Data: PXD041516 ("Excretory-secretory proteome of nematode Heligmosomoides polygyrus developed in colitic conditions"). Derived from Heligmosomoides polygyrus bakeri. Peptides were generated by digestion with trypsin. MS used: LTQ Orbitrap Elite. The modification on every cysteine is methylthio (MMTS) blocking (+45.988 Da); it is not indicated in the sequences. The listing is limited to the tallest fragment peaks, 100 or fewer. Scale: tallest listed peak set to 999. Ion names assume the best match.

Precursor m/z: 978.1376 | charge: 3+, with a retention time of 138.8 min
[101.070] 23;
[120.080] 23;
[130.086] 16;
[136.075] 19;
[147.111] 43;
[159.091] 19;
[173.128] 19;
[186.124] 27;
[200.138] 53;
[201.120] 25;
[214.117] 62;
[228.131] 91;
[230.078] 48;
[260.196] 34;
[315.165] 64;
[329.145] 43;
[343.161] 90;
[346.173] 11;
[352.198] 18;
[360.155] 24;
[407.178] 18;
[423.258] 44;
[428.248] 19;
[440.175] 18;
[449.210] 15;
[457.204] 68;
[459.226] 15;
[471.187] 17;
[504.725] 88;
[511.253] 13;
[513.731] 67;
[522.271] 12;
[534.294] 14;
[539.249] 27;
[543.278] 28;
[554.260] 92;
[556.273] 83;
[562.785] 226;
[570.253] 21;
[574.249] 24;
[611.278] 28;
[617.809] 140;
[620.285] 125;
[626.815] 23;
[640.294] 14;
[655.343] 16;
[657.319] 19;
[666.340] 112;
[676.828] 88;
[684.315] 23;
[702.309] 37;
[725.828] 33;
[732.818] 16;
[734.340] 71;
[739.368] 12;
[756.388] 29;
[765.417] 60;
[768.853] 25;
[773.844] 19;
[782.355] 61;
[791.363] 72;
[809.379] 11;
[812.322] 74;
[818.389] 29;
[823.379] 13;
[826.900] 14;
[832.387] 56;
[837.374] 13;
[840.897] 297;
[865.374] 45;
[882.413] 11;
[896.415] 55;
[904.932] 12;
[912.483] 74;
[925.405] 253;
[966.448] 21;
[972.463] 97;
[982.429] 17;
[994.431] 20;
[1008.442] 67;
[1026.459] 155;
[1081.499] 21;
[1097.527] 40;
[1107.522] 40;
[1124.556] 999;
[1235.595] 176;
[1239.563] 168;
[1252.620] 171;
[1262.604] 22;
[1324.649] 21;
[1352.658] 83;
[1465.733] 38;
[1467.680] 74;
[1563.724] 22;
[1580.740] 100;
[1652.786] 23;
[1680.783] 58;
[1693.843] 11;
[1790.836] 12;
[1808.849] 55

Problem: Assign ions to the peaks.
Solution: 101.07: imm(Q) | 120.08: imm(F) | 130.09: y1-NH3 | 136.08: imm(Y) | 147.11: y1 | 186.12: internal VN-CO | 214.12: internal VN | 230.08: internal DN | 260.20: y2 | 315.17: internal TVN | 329.15: internal DNV | 343.16: internal NID | 360.16: internal PDF | 423.26: y3 | 428.25: internal ITVN | 457.20: internal NIDN | 459.23: internal PDFV | 504.73: b8-H2O++ | 513.73: b8++ | 534.29: y4-NH3 | 554.26: b9-H2O++ | 562.79: y9++ | 574.25: internal PDFVD | 611.28: b10-H2O++ | 617.81: y10-H2O++ | 620.29: b10++ | 626.82: y10++ | 666.34: y5 | 676.83: b11++ | 702.31: internal PDFVDQ | 725.83: b12-NH3++ | 734.34: b12++ | 765.42: y6 | 782.36: b13-H2O++ | 791.36: b13++ | 812.32: b6 | 832.39: b14-NH3++ | 840.90: b14++ | 896.42: b15-NH3++ | 904.93: b15++ | 912.48: y7 | 925.41: b7 | 972.46: prec-NH3+++ | 1008.44: b8-H2O | 1026.46: b8 | 1107.52: b9-H2O | 1124.56: y9 | 1235.60: y10-NH3 | 1239.56: b10 | 1252.62: y10 | 1324.65: a11 | 1352.66: b11 | 1465.73: y12 | 1467.68: b12 | 1563.72: b13-H2O | 1652.79: a14 | 1680.78: b14 | 1693.84: y14 | 1790.84: b15-H2O | 1808.85: b15

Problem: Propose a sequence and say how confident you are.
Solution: {"YDRDDFITVNIDNVQPDFVDQYIK": "99%"}

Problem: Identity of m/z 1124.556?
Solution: m/z 1124.556 is identified as y9, representing the last 9 residues (PDFVDQYIK), charge 1+.

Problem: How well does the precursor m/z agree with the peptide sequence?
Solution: From the calculated m/z, 978.1382, an error of -0.6 ppm follows.

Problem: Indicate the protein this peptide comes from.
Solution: Metalloendopeptidase (HPBE_LOCUS16642, A0A183G4Z8), residues 271 to 294.